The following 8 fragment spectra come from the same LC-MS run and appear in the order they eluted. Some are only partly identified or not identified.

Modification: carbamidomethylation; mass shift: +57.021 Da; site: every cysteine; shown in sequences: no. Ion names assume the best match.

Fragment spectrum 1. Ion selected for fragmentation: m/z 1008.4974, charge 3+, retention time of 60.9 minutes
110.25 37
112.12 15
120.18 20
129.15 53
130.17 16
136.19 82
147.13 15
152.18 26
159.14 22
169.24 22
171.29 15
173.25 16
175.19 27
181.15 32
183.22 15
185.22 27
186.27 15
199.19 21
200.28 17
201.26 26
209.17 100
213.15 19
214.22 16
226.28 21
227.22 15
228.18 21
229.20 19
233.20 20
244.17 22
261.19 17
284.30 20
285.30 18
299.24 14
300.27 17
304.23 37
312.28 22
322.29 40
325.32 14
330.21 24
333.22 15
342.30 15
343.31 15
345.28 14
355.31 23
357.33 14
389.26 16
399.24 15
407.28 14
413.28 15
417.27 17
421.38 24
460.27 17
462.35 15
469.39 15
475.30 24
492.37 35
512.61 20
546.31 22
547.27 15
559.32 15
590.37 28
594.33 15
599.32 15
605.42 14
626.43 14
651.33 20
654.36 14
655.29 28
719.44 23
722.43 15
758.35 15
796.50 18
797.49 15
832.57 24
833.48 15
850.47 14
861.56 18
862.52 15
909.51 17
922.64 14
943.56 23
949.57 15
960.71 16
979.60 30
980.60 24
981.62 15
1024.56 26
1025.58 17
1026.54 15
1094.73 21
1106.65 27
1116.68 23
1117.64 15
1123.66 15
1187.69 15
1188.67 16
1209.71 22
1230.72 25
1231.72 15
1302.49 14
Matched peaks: 175.19 (y1+); 333.22 (y3+); 462.35 (y4+); 590.37 (y5+); 719.44 (y6+); 832.57 (y7+); 979.60 (y8+); 1116.68 (y9+); 1187.69 (y10+); 209.17 (b2+); 322.29 (b3+); 421.38 (b4+); 492.37 (b5+); 605.42 (b6+); 861.56 (b15++); 304.23 (b3-H2O+); 181.15 (a2+); 110.25 (Imm-H); 120.18 (Imm-F); 833.48 (y7+ M+1); 1117.64 (y9+ M+1)
Matches: {"HAIVAITEHMCDVDELAHFIEKETGR picked at isotope +2": "almost certain"}
Bond coverage: 15 of 25
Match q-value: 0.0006

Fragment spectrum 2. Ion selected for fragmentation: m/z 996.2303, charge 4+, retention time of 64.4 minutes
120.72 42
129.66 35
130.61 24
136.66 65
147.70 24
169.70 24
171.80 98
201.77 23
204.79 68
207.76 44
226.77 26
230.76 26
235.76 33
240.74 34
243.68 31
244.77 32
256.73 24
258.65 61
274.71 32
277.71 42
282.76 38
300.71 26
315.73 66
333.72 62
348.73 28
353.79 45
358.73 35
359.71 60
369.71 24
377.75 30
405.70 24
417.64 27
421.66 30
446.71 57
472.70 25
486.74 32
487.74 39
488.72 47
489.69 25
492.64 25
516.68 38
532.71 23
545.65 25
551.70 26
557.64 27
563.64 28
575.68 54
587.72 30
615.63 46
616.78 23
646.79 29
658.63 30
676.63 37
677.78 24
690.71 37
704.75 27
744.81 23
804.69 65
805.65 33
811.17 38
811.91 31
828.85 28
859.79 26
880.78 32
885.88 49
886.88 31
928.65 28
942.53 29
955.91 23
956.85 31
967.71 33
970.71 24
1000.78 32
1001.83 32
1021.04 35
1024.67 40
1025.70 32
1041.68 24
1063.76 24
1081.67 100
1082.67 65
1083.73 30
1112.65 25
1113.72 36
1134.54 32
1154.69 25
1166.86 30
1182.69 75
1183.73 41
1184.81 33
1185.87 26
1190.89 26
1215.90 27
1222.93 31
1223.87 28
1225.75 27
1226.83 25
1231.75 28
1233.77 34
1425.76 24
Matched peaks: 446.71 (y4+); 575.68 (y5+); 690.71 (y6+); 804.69 (y7+); 967.71 (y8+); 1024.67 (y9+); 1081.67 (y10+); 1182.69 (y11+); 676.63 (b7+); 811.91 (b15++); 1222.93 (b22++); 1063.76 (y10-H2O+); 805.65 (y7+ M+1); 1025.70 (y9+ M+1); 1082.67 (y10+ M+1); 1183.73 (y11+ M+1)
Matches: {"IGSFEAALLAYVDRDHAPLM[Oxidation]QEINQTGGYNDEIEGK picked at isotope +1": "less likely", "IGSFEAALLAYVDR[Deamidated]DHAPLM[Oxidation]QEINQTGGYNDEIEGK": "less likely"}
A deamidated peptide is hard to tell from a heavier isotope of the unmodified one.

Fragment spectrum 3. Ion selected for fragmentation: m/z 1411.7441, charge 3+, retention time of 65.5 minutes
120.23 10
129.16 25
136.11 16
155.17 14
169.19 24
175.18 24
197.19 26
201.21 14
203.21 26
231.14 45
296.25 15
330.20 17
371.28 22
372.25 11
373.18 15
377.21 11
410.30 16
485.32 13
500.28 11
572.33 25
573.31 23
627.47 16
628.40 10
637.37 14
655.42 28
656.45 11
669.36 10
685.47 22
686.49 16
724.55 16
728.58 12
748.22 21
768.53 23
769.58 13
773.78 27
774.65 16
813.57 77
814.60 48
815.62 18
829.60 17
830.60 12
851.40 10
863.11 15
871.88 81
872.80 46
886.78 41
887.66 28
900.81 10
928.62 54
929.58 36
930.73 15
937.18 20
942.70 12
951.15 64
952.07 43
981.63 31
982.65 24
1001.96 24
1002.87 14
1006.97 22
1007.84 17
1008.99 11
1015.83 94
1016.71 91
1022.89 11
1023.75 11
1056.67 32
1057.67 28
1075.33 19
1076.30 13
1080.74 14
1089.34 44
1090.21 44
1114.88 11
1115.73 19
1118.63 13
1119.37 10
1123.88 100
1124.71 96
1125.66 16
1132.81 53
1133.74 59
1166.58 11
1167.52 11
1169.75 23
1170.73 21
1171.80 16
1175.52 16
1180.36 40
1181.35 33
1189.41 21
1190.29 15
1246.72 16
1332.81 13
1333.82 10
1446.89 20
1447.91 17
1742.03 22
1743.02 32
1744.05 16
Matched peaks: 175.18 (y1+); 371.28 (y3+); 485.32 (y4+); 572.33 (y5+); 685.47 (y6+); 813.57 (y7+); 928.62 (y8+); 1056.67 (y9+); 1169.75 (y10+); 1332.81 (y11+); 1446.89 (y12+); 1742.03 (y15+); 1166.58 (y20++); 231.14 (b2+); 330.20 (b3+); 655.42 (b6+); 768.53 (b7+); 981.63 (b9+); 748.22 (b14++); 829.60 (b15++); 886.78 (b16++); 951.15 (b17++); 1015.83 (b18++); 1089.34 (b19++); 1132.81 (b20++); 1189.41 (b21++); 500.28 (b5-H2O+); 637.37 (b6-H2O+); 1180.36 (b21-H2O++); 203.21 (a2+); 120.23 (Imm-F); 136.11 (Imm-Y); 656.45 (b6+ M+1); 769.58 (b7+ M+1); 814.60 (y7+ M+1); 929.58 (y8+ M+1); 982.65 (b9+ M+1); 1333.82 (y11+ M+1); 1447.91 (y12+ M+1)
Matches: {"VMVTSHLGRPTEGEYNEEFSLLPVVNYLKDKLSNPVR picked at isotope +2": "about even", "VMVTSHLGRPTEGEYNEEFSLLPVVN[Deamidated]YLKDKLSNPVR picked at isotope +1": "less likely", "VMVTSHLGRPTEGEYN[Deamidated]EEFSLLPVVNYLKDKLSNPVR picked at isotope +1": "less likely", "VMVTSHLGRPTEGEYNEEFSLLPVVNYLKDKLSN[Deamidated]PVR picked at isotope +1": "less likely"}
A deamidated peptide is hard to tell from a heavier isotope of the unmodified one.

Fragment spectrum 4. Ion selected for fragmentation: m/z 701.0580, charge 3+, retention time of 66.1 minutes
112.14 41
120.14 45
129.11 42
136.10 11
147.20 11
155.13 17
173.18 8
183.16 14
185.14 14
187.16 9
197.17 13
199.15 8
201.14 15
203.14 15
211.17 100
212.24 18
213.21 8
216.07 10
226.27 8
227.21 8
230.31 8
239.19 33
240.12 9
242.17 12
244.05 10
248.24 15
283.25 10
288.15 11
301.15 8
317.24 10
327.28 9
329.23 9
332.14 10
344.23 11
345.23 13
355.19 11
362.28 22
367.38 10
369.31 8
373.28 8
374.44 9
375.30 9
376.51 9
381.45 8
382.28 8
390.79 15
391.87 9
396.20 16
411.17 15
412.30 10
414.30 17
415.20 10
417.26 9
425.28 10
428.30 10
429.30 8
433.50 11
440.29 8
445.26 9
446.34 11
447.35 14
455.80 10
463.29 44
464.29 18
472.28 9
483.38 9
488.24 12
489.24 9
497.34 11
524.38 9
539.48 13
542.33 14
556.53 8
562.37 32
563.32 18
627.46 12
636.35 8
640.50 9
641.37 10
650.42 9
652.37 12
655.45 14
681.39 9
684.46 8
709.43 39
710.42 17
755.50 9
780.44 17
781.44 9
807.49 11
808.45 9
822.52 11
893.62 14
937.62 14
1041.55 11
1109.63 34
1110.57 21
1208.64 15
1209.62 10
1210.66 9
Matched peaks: 147.20 (y1+); 248.24 (y2+); 362.28 (y3+); 463.29 (y4+); 562.37 (y5+); 709.43 (y6+); 822.52 (y7+); 937.62 (y8+); 1109.63 (y10+); 1208.64 (y11+); 239.19 (b2+); 411.17 (b4+); 780.44 (b7+); 390.79 (b7++); 893.62 (b8+); 447.35 (b8++); 640.50 (b12++); 129.11 (y1-H2O+); 344.23 (y3-H2O+); 345.23 (y3-NH3+); 445.26 (y4-H2O+); 211.17 (a2+); 652.37 (b6+ or y12-H2O++); 120.14 (Imm-F); 464.29 (y4+ M+1); 710.42 (y6+ M+1); 781.44 (b7+ M+1); 1110.57 (y10+ M+1); 1209.62 (y11+ M+1)
Matches: {"[Delta:H(2)C(2)]-VLGDKIQLVGDDLFVTNTK": "highly likely"}
Precursor error: +2.6 ppm
Bond coverage: 13 of 18
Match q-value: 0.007

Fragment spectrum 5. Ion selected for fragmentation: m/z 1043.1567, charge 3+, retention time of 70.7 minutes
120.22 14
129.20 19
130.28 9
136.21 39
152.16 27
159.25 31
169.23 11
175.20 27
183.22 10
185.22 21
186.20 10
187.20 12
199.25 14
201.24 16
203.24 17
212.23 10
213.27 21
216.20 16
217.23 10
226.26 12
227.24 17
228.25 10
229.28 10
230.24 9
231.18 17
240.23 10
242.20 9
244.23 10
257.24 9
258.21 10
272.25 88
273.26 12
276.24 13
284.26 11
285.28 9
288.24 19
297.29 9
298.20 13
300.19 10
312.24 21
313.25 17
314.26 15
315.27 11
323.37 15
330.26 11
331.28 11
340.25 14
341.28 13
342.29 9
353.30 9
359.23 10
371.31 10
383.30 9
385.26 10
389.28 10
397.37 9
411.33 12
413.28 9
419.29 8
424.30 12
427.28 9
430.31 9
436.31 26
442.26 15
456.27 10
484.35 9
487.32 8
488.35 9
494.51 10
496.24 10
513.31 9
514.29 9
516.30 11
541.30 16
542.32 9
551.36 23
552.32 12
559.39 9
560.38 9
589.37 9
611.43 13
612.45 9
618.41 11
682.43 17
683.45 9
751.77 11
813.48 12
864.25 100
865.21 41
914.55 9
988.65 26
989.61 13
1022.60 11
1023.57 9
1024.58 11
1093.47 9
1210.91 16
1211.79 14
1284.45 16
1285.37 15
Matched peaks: 175.20 (y1+); 436.31 (y3+); 551.36 (y4+); 864.25 (y14++); 1210.91 (y20++); 1284.45 (y21++); 231.18 (b2+); 288.24 (b3+); 359.23 (b4+); 559.39 (b6+); 419.29 (y3-NH3+); 442.26 (b5-H2O+); 541.30 (b6-H2O+); 331.28 (a4+); 813.48 (y6+ or b15++); 120.22 (Imm-F); 136.21 (Imm-Y)
Matches: {"TEGATVFGYQVMDPERFGVVEFDDNFR picked at isotope +2": "more likely than not", "TEGATVFGYQ[Deamidated]VMDPERFGVVEFDDNFR picked at isotope +1": "less likely"}
A deamidated peptide is hard to tell from a heavier isotope of the unmodified one.

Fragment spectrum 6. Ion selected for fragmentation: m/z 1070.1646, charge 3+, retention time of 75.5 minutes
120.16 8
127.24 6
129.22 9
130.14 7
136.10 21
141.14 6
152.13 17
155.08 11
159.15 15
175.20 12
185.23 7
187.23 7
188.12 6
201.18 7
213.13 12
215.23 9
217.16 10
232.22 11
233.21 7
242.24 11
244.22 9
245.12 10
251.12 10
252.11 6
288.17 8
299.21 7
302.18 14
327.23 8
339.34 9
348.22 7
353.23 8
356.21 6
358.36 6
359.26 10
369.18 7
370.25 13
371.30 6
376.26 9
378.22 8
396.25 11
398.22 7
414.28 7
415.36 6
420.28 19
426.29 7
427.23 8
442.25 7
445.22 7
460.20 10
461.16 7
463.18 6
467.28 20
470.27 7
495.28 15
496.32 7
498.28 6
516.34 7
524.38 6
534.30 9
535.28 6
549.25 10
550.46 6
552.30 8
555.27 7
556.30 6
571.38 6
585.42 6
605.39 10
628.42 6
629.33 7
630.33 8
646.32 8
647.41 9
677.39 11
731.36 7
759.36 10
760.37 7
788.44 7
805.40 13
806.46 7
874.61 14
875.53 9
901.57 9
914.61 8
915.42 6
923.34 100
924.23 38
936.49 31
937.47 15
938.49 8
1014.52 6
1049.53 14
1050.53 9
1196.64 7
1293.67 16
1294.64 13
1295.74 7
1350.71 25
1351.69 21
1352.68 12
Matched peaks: 175.20 (y1+); 232.22 (y2+); 420.28 (y4+); 549.25 (y5+); 677.39 (y6+); 339.34 (y6++); 805.40 (y7+); 936.49 (y8+); 1049.53 (y9+); 1196.64 (y10+); 1293.67 (y11+); 647.41 (y11++); 1350.71 (y12+); 874.61 (y17++); 923.34 (y18++); 288.17 (b2+); 646.32 (b5+); 759.36 (b6+); 215.23 (y2-NH3+); 327.23 (b3-H2O+); 628.42 (b5-H2O+); 120.16 (Imm-F); 136.10 (Imm-Y); 159.15 (Imm-W); 806.46 (y7+ M+1); 937.47 (y8+ M+1); 1050.53 (y9+ M+1); 1294.64 (y11+ M+1); 1351.69 (y12+ M+1)
Matches: {"WTGWDIPDYSAAPPGSGVGPFIMQQEGMGR picked at isotope +1": "almost certain"}
Bond coverage: 16 of 29
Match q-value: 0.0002

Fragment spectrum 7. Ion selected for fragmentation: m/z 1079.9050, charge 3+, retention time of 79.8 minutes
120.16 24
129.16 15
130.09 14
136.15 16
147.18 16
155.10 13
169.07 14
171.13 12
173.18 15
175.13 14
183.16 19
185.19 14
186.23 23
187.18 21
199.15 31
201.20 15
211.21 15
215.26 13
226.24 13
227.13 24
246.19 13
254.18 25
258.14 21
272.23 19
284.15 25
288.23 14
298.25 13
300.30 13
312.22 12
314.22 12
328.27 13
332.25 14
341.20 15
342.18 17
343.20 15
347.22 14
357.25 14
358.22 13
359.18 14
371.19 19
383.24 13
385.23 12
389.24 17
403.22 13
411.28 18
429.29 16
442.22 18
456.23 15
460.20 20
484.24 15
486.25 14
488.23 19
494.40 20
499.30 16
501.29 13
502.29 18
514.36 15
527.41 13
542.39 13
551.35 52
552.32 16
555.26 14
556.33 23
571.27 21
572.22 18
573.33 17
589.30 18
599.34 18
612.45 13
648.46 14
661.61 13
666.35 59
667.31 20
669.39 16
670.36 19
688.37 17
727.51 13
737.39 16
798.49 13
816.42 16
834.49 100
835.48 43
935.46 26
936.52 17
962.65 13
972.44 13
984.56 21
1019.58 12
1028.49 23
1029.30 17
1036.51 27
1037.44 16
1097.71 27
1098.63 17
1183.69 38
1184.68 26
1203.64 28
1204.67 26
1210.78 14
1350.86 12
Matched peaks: 147.18 (y1+); 246.19 (y2+); 347.22 (y3+); 494.40 (y4+); 551.35 (y5+); 666.35 (y6+); 737.39 (y7+); 834.49 (y8+); 935.46 (y9+); 1036.51 (y10+); 1183.69 (y11+); 227.13 (b2+); 342.18 (b3+); 429.29 (b4+); 542.39 (b5+); 599.34 (b6+); 727.51 (b7+); 798.49 (b8+); 984.56 (b10+); 1097.71 (b11+); 1210.78 (b12+); 129.16 (y1-H2O+); 816.42 (y8-H2O+); 1019.58 (y10-NH3+); 411.28 (b4-H2O+); 199.15 (a2+); 314.22 (a3+); 514.36 (a5+); 120.16 (Imm-F); 552.32 (y5+ M+1); 667.31 (y6+ M+1); 835.48 (y8+ M+1); 936.52 (y9+ M+1); 1037.44 (y10+ M+1); 1098.63 (b11+ M+1); 1184.68 (y11+ M+1)
Matches: {"LLDSLGKAEGILGTIAGDDTIFTTPAN[Deamidated]GFTVK picked at isotope +1": "highly likely"}
Bond coverage: 21 of 31

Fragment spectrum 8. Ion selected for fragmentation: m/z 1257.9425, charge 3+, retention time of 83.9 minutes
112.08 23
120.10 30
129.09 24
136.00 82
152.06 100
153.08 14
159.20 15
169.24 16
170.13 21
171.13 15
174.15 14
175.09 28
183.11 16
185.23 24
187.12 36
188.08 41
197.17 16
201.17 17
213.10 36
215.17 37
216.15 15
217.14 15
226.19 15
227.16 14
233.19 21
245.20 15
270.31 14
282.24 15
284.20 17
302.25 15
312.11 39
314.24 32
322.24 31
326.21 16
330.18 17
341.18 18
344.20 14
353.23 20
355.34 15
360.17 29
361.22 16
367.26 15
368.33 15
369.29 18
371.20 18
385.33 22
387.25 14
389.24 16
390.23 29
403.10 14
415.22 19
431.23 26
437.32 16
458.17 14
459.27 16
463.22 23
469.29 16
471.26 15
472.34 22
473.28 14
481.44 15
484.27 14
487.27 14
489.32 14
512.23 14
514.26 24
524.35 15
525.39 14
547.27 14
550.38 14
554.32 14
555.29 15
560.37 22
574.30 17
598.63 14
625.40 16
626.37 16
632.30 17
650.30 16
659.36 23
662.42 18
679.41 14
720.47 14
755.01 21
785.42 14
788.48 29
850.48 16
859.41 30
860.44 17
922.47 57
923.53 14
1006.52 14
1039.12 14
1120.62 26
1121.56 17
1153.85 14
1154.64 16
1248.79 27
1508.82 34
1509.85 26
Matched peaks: 175.09 (y1+); 390.23 (y3+); 489.32 (y4+); 245.20 (y4++); 560.37 (y5+); 659.36 (y6+); 788.48 (y7+); 859.41 (y8+); 1120.62 (y10+); 1248.79 (y12+); 1508.82 (y14+); 755.01 (y14++); 187.12 (b2+); 650.30 (b7+); 471.26 (y4-H2O+); 472.34 (y4-NH3+); 632.30 (b7-H2O+); 159.20 (a2+); 1006.52 (b11+ or y9+); 120.10 (Imm-F); 136.00 (Imm-Y); 860.44 (y8+ M+1); 1121.56 (y10+ M+1); 1509.85 (y14+ M+1)
Matches: {"GETGTGFGSLVGTGSYITPDFAFPYGANFAEVAVNTR picked at isotope +1": "highly likely"}
Bond coverage: 12 of 36
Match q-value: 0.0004

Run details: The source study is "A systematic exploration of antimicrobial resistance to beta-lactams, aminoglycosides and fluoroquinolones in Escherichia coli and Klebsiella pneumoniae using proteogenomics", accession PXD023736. Sampled organism(s): Escherichia coli. Clinical Escherichia coli and Klebsiella pneumoniae isolates were profiled by whole genome sequencing, broth microdilution susceptibility testing and shotgun proteomics to see which antimicrobial resistance proteins can be detected by LC-MS/MS and explain resistance to beta-lactams, aminoglycosides and fluoroquinolones. Protein abundances, including porins, were compared between resistant and susceptible isolates. Conditions of this sample: material: cell pellet; medium: Mueller-Hinton II broth; time: overnight culture. Proteins were cut into peptides with trypsin. Fragmentation: HCD; instrument: Orbitrap Fusion Lumos. Low-resolution MS/MS; allow 0.5 m/z on fragment masses.